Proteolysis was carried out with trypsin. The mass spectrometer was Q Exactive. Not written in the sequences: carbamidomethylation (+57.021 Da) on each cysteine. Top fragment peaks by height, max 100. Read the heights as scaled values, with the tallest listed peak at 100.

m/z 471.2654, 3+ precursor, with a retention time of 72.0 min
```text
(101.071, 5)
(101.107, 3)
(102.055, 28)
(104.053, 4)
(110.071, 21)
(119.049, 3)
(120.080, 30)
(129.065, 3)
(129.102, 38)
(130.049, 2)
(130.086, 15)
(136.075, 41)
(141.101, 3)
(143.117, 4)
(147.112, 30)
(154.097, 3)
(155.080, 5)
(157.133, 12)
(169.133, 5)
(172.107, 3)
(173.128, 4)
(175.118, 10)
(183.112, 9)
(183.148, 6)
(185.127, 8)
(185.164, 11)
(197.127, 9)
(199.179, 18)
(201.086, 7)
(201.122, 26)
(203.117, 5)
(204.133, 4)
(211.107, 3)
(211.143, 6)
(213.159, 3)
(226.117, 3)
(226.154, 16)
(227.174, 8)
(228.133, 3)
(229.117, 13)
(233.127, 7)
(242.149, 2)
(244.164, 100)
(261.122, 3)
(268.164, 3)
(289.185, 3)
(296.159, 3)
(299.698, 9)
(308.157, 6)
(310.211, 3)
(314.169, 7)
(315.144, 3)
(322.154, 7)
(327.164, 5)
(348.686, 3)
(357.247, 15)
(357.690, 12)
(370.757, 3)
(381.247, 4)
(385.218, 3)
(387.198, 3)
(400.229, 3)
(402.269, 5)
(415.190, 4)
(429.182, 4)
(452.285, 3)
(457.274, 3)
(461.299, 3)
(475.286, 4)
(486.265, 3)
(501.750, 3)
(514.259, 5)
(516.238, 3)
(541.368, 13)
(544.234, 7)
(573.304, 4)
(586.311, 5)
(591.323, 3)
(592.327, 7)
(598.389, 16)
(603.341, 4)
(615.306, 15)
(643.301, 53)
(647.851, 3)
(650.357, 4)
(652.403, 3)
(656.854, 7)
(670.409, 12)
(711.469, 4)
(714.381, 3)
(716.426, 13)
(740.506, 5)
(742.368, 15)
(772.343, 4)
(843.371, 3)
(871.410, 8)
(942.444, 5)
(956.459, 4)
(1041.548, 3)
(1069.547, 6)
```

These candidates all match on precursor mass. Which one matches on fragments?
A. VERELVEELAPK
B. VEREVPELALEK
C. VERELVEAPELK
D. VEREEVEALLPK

Answer D: VEREEVEALLPK. Matches among the b and y ions: 7 for A, 7 for B, 6 for C and 14 for D.

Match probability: 99%
Labelled peaks: 101.107: immonium K, 102.055: immonium E, 129.102: y1-H2O, 130.086: y1-NH3, 147.112: y1, 201.122: a2, 211.107: b2-H2O, 226.154: y2-H2O, 229.117: b2, 244.164: y2, 296.159: int. EAL-H2O, 314.169: int. EAL, 322.154: b5++, 357.247: y3, 385.218: b3, 415.190: int. ERE, 486.265: a4, 514.259: b4, 541.368: y5, 544.234: int. EREE, 615.306: a5, 643.301: b5, 647.851: y11-H2O++, 652.403: y6-H2O, 656.854: y11++, 670.409: y6, 742.368: b6, 871.410: b7, 942.444: b8